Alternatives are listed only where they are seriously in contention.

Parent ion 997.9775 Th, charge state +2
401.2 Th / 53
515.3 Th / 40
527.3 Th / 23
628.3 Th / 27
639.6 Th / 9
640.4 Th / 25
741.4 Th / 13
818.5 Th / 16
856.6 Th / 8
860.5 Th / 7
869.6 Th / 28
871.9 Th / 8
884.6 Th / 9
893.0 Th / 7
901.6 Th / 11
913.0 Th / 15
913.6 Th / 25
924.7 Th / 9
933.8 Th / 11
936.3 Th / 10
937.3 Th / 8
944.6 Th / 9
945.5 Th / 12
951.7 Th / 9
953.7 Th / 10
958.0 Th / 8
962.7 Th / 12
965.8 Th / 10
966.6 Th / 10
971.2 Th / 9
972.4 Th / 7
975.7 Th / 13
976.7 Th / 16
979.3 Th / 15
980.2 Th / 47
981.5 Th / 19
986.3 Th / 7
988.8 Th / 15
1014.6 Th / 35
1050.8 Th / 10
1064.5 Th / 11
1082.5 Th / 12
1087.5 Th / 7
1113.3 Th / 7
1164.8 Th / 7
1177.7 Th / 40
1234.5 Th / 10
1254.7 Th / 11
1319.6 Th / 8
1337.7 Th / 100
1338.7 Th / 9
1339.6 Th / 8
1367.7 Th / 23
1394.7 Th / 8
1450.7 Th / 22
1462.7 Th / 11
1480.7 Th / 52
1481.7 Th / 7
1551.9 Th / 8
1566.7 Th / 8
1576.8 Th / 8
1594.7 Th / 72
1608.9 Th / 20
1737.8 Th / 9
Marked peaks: 401.2 is y3, 515.3 is y4, 527.3 is b5-18, 628.3 is y5, 640.4 is b6-18, 741.4 is y6, 818.5 is b7, 856.6 is y7, 860.5 is y15-18^2, 869.6 is y15^2, 913.0 is y16^2, 913.6 is y8, 988.8 is prec-18^2, 1014.6 is y9, 1064.5 is b9-18, 1082.5 is b9, 1177.7 is y10, 1254.7 is b11, 1319.6 is y11-18, 1337.7 is y11, 1338.7 is y11 13C, 1367.7 is b12, 1450.7 is y12, 1462.7 is b13-18, 1480.7 is b13, 1481.7 is b13 13C, 1551.9 is y13, 1566.7 is a14, 1576.8 is b14-18, 1594.7 is b14, 1608.9 is y14, 1737.8 is y15
Plausible peptides:
1) (+57.02)-ISEGTIC(+57.02)YTGDILNPER: 90%
Modified residues: carbamidomethylation on the N-terminus and carbamidomethylation on C7; Calculated monoisotopic mass: 1993.9415 Da; Matched intensity: 68%; Backbone bonds with an ion: 14 of 16; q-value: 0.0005; Protein match: Pyruvate carboxylase (pycA, A0A0H3JRU9); Residues: 669-685; Organism: Staphylococcus aureus; Precursor neutral mass: 1993.940 Da

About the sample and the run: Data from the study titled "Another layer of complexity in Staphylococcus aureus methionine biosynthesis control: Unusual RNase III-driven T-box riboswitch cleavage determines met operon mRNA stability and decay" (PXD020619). The biological source of the sample is Staphylococcus aureus subsp. aureus str. Newman. The study examines how a T-box riboswitch and RNase III/RNase J-mediated RNA decay control the methionine biosynthesis operon metICFE-mdh in Staphylococcus aureus. For proteomics, bacteria grown in chemically defined medium without methionine were given methionine and sampled over time, both for label-free protein quantification and for protein half-life determination by a SILAC-style heavy/light arginine and lysine medium switch. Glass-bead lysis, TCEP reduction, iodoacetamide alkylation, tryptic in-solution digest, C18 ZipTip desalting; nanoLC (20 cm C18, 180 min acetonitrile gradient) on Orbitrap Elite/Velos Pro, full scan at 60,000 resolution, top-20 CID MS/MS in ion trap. Sample details: strain: Newman; material: cells; medium: chemically defined medium without methionine; treatment: methionine addition after methionine deprivation; dose: 10 mM methionine; time: 60 min after methionine addition; method: Orbitrap Elite, label-free. The peptides result from digestion with trypsin. MS/MS fragmentation: CID. Fragments were measured at unit resolution, so match them within 0.5 m/z.